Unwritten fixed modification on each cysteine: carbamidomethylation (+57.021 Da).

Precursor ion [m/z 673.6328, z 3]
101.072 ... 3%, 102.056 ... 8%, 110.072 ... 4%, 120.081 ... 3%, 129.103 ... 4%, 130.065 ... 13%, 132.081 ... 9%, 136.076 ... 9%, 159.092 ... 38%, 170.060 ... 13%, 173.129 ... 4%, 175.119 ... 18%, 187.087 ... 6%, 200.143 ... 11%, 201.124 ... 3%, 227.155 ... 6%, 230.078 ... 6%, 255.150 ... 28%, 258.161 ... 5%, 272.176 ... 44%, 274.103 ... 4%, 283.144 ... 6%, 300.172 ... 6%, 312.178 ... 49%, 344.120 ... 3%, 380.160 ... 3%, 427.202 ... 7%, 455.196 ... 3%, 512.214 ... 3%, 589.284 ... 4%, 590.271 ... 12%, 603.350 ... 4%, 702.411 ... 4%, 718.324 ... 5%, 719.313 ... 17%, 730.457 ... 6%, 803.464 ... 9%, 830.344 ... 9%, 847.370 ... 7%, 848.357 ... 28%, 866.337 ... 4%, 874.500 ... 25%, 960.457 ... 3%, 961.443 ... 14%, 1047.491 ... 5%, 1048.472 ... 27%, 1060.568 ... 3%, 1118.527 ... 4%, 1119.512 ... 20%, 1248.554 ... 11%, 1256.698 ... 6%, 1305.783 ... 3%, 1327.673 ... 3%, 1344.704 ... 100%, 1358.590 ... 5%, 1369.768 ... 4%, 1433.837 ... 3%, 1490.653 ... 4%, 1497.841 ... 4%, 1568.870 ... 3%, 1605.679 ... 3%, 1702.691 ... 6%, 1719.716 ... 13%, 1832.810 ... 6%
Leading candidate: WLNDNQEASLEEYN[Deamidated]HR
Confidence: 99%
Close rivals: none
Modified residues: deamidation on N14; Precursor error: -0.0 ppm; Share of listed intensity explained: 54%; Cleavages seen: 14 of 15; Protein's organism: Trypanosoma brucei; Precursor neutral mass: 2017.877 Da; Residues whose order the peaks leave open: N5-Q6
Identified fragments:
101.072 ... 3% [immonium Q], 102.056 ... 8% [immonium E], 110.072 ... 4% [immonium H], 120.081 ... 3% [?], 129.103 ... 4% [?], 130.065 ... 13% [?], 132.081 ... 9% [?], 136.076 ... 9% [immonium Y], 159.092 ... 38% [immonium W], 170.060 ... 13% [?], 173.129 ... 4% [SL-CO internal], 175.119 ... 18% [y1], 187.087 ... 6% [?], 200.143 ... 11% [?], 201.124 ... 3% [SL internal], 227.155 ... 6% [?], 230.078 ... 6% [ND internal], 255.150 ... 28% [?], 258.161 ... 5% [?], 272.176 ... 44% [a2], 274.103 ... 4% [?], 283.144 ... 6% [?], 300.172 ... 6% [b2], 312.178 ... 49% [y2], 344.120 ... 3% [NDN internal], 380.160 ... 3% [?], 427.202 ... 7% [y3], 455.196 ... 3% [?], 512.214 ... 3% [b4-NH3], 589.284 ... 4% [?], 590.271 ... 12% [y4], 603.350 ... 4% [?], 702.411 ... 4% [?], 718.324 ... 5% [?], 719.313 ... 17% [y5], 730.457 ... 6% [?], 803.464 ... 9% [?], 830.344 ... 9% [y6-H2O], 847.370 ... 7% [?], 848.357 ... 28% [y6], 866.337 ... 4% [?], 874.500 ... 25% [?], 960.457 ... 3% [?], 961.443 ... 14% [y7], 1047.491 ... 5% [?], 1048.472 ... 27% [y8], 1060.568 ... 3% [?], 1118.527 ... 4% [?], 1119.512 ... 20% [y9], 1248.554 ... 11% [y10], 1256.698 ... 6% [?], 1305.783 ... 3% [?], 1327.673 ... 3% [?], 1344.704 ... 100% [?], 1358.590 ... 5% [y11-H2O], 1369.768 ... 4% [?], 1433.837 ... 3% [?], 1490.653 ... 4% [y12], 1497.841 ... 4% [?], 1568.870 ... 3% [?], 1605.679 ... 3% [y13], 1702.691 ... 6% [y14-NH3], 1719.716 ... 13% [y14], 1832.810 ... 6% [y15]

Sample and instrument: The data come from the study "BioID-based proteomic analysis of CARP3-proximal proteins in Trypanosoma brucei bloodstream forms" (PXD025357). Sampled organism(s): Trypanosoma brucei. The sample: material: cells; time: bloodstream form. Proteins were digested with trypsin. Data acquired on Q Exactive. Fragment peaks have been charge-reduced to 1+ wherever their charge could be determined.